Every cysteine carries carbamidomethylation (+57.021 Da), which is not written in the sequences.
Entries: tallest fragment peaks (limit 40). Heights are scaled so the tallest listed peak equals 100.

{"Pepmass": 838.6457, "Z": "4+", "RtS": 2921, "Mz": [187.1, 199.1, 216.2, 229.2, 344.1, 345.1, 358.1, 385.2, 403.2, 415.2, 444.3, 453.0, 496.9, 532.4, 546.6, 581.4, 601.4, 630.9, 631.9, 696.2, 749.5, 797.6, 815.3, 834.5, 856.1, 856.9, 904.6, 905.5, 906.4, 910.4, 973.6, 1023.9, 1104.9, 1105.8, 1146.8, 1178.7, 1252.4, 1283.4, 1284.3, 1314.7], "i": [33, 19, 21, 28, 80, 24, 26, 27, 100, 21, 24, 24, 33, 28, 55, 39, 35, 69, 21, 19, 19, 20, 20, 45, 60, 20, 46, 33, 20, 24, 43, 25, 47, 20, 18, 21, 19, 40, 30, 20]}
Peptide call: LDDVNTEPLM(ox)YVETSKDASSTELTDHTAPR
Match probability: 90%
Mods: oxidation on M10
Theoretical neutral mass: 3350.5460 Da
Mass error: +2.3 ppm
Share of listed intensity explained: 39%
Cleavages seen: 11 of 29
From protein: Uncharacterized protein (Tb11.39.0010, Q386X1)
Position in protein: 47-76
Ions assigned:
- 344.1: b3
- 856.1: y23^3
- 1104.9: y20^2
- 834.5: precursor-H2O^4
- 973.6: y18^2
- 1283.4: y23^2
- 581.4: y5
- 229.2: b2
- 910.4: y8
- 444.3: y4
- 415.2: a4
- 815.3: y15^2
- 1314.7: y12
- 797.6: y7

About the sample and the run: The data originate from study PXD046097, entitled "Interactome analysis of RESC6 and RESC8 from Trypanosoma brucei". The sample was sourced from Trypanosoma brucei. Sample details: strain: procyclic form 29-13; material: mitochondrial extract; extract: streptavidin pulldown of biotinylated proteins; genotype: RESC8-TurboID, RESC14 RNAi. For digestion, trypsin was used. Instrument: Orbitrap Fusion Lumos, HCD. Fragment masses are of low resolution, good to about 0.5 m/z.